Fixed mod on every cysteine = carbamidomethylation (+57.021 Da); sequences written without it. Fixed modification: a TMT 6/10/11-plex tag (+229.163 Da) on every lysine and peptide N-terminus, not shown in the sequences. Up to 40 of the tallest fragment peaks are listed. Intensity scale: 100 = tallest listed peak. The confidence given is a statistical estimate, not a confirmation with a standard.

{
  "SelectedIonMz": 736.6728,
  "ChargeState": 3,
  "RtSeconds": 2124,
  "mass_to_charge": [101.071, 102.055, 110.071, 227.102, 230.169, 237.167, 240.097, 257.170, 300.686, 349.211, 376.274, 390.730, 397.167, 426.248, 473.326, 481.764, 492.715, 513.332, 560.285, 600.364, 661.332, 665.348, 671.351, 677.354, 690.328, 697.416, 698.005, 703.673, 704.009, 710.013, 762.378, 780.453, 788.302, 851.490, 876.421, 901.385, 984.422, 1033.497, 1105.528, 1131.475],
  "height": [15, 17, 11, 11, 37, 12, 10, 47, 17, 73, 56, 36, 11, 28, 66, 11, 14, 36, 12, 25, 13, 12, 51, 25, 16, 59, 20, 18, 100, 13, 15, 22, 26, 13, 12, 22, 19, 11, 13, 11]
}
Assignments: 101.071 [Imm-Q]; 102.055 [Imm-E]; 110.071 [Imm-H]; 230.169 [tag ion]; 257.170 [y2++]; 300.686 [y3++]; 349.211 [y4++]; 376.274 [y1+]; 390.730 [y5-H3PO4++]; 397.167 [b1+]; 426.248 [y6-H3PO4++]; 513.332 [y2+]; 600.364 [y3+]; 690.328 [b4-H3PO4+]; 697.416 [y4+]; 704.009 [precursor-H3PO4+++]; 780.453 [y5-H3PO4+]; 788.302 [b4+]; 851.490 [y6-H3PO4+]; 901.385 [b5+]; 984.422 [b6-H2O+]; 1033.497 [b7-H3PO4+]; 1131.475 [b7+]
Call: S(ph)FEDLTEQAT(ph)PSHK - very high
Modifications: phosphorylation on S1 and phosphorylation on T10; Elemental formula: C84[13C]8H146N20[15N]2O36P2; Theoretical neutral mass: 2206.9954 Da; Mass error: +0.5 ppm; Matched intensity: 68%; Bond coverage: 8 of 13; Order not shown by the fragments: F2-D4, T6-E7, Q8-T10

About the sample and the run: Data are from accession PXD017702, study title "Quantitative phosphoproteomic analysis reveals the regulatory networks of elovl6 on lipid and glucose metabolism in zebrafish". Sample: Danio rerio. The sample: material: liver; extract: IMAC phosphopeptide enrichment; tmt mix: wild type and elovl6 knockout livers. For digestion, trypsin was used. Run on Q Exactive Plus, fragmented with HCD.